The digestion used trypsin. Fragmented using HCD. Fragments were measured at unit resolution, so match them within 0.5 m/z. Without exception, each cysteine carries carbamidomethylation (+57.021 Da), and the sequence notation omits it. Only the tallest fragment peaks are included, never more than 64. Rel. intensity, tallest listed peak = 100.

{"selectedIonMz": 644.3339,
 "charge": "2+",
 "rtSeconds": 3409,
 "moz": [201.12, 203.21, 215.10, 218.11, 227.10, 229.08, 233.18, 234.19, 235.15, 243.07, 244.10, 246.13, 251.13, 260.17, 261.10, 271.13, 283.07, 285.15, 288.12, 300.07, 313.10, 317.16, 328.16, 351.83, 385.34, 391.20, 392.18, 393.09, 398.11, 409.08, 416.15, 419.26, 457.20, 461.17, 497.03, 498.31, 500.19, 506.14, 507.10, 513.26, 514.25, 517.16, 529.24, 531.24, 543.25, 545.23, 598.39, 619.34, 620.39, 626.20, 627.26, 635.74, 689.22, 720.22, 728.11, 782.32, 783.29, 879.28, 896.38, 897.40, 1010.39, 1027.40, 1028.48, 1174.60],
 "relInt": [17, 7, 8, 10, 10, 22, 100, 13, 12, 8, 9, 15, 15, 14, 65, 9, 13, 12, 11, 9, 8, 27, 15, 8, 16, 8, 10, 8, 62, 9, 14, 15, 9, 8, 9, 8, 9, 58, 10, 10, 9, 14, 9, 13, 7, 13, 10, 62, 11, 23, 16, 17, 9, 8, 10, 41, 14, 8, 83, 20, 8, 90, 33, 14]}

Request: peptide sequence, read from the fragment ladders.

Precursor at m/z 644.3339 and 2+, hence neutral mass 1286.653 Da.

Here is the y series, read from the C-terminus and starting from water plus a proton (19.018):
y2 288.12: +269.10 = a gap that may be L/I + R (this step gives no order)
y3 419.26: +131.14 = M
y5 619.34: +200.08 = a gap that may be A + E, or L/I + S, or T + V (this step gives no order)
y6 782.32: +162.98 = Y
y7 896.38: +114.06 = N
y8 1027.40: +131.02 = M
y9 1174.60: +147.20 = F
MH+ minus the last y ion: 113.06 = L/I

b ladder (N-terminus first), start = proton (1.007):
b2 261.10: +260.09 = a gap that may be E + M, or F + L/I, or L/I + M(+15.99), or P + Y (this step gives no order)
b3 392.18: +131.08 = M

So far the sequence reads LFMNY<200.08>M<269.10>, with masses in place of the unread parts. Read L as L or I.

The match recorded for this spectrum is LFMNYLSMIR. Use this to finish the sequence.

LS accounts for the 200.08 gap (calc. 200.116).
IR accounts for the 269.10 gap (calc. 269.185).
The whole peptide comes to 1286.652 Da, against 1286.653 measured.

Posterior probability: 99%
Fragment matches: y2 at 288.12 | y3 at 419.26 | y5 at 619.34 | y6 at 782.32 | y7 at 896.38 | y8 at 1027.40 | y9 at 1174.60 | b2 at 261.10 | b3 at 392.18 | y2-NH3 at 271.13 | y7-NH3 at 879.28 | y8-NH3 at 1010.39 | b2-H2O at 243.07 | a2 at 233.18 | b4 or y4 at 506.14 | y5 M+1 at 620.39 | y6 M+1 at 783.29 | y7 M+1 at 897.40 | y8 M+1 at 1028.48